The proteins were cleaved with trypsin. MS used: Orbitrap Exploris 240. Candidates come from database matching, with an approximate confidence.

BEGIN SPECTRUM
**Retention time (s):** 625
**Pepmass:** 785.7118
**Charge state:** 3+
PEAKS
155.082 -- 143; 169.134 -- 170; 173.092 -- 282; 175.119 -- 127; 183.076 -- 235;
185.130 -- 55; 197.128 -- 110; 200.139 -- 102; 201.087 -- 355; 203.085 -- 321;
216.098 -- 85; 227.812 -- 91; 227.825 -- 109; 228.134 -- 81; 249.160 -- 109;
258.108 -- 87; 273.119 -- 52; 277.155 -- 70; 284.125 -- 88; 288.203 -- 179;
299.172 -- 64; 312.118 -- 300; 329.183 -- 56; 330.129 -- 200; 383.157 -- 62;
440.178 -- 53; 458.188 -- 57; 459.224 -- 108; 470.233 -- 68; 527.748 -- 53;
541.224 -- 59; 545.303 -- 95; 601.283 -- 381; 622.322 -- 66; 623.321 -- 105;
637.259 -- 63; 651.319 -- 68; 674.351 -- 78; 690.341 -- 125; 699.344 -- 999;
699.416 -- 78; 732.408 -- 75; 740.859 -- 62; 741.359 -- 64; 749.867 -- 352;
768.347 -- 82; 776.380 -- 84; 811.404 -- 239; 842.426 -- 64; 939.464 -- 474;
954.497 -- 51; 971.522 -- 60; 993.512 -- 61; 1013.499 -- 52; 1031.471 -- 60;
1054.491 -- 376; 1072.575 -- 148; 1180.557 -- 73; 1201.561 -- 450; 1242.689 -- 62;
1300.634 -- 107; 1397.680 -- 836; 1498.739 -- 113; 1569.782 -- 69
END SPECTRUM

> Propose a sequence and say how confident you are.
1. EAEAGTNLATPVFDGAHEQELR	almost certain

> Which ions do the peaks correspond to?
169.134 is internal PV-CO, 173.092 is a2, 175.119 is y1, 183.076 is b2-H2O, 185.130 is internal LA, 197.128 is internal PV, 200.139 is internal NL-CO, 201.087 is b2, 216.098 is internal TN, 228.134 is internal NL, 258.108 is internal EQ, 273.119 is internal GTN, 288.203 is y2, 299.172 is internal NLA, 312.118 is b3-H2O, 329.183 is internal TNL, 330.129 is b3, 383.157 is b4-H2O, 440.178 is b5-H2O, 458.188 is b5, 459.224 is internal PVFD, 470.233 is y8 2+, 527.748 is y9 2+, 541.224 is b6-H2O, 545.303 is y4, 601.283 is y10 2+, 674.351 is y5, 690.341 is y12-H2O 2+, 699.344 is y12 2+, 740.859 is y13-H2O 2+, 741.359 is y13-NH3 2+, 749.867 is y13 2+, 768.347 is b8-H2O, 776.380 is y14-H2O 2+, 811.404 is y6, 939.464 is y8, 1013.499 is y19 2+, 1054.491 is y9, 1201.561 is y10, 1300.634 is y11, 1397.680 is y12, 1498.739 is y13

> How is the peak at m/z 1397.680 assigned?
The annotation at m/z 1397.680 is y12, which stands for the last 12 residues (PVFDGAHEQELR), charge 1+.

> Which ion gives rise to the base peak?
m/z: 699.344 | Ion: y12 2+ | Description: the last 12 residues (PVFDGAHEQELR), charge 2+

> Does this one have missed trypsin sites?
There are none.